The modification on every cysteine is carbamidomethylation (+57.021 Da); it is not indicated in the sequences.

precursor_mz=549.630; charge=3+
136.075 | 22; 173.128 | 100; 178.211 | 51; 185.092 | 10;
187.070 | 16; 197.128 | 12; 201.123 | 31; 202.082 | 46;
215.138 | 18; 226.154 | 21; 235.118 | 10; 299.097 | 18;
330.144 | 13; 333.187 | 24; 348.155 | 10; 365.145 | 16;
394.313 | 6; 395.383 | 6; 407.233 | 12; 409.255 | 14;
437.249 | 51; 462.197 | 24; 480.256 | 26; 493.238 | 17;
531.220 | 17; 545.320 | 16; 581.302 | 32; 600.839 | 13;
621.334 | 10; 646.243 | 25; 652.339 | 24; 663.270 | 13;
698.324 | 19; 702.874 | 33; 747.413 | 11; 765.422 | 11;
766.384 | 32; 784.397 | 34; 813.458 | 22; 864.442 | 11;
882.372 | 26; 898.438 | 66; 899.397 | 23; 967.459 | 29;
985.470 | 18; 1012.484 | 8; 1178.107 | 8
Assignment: ELGEEPKVLATFTGR
Probability: 99%
Formula: C73H119N19O24
Calculated mass: 1645.8675 Da
Share of listed intensity explained: 20%
Backbone bonds with an ion: 7 of 14
Protein match: Isoleucine--tRNA ligase (ileS, A0QX46)
Peak assignments: 215.138 (a2), 333.187 (y3), 480.256 (y4), 545.320 (y10²⁺), 581.302 (y5), 600.839 (y11-H2O²⁺), 652.339 (y6), 702.874 (y13²⁺), 747.413 (y7-H2O), 765.422 (y7), 864.442 (b8-H2O)

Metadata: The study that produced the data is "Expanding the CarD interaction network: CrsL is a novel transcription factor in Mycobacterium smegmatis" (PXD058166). Taxon: Mycolicibacterium smegmatis. Anti-FLAG M2 resin immunoprecipitation from lysates, elution with 3x FLAG peptide, tryptic digestion; nanoLC on Acclaim PepMap100 50 cm column coupled to Orbitrap Fusion Lumos, label-free. Sample conditions: material: cells; genotype: ApeB-FLAG; treatment: anhydrotetracycline induction; dose: 10 ng/mL anhydrotetracycline; time: exponential phase (6 h); medium: Middlebrook 7H9 with 0.2% glycerol and 0.05% Tween 80; extract: anti-FLAG immunoprecipitation eluate. The peptides result from digestion with trypsin. Which instrument and fragmentation? Orbitrap Fusion Lumos and HCD.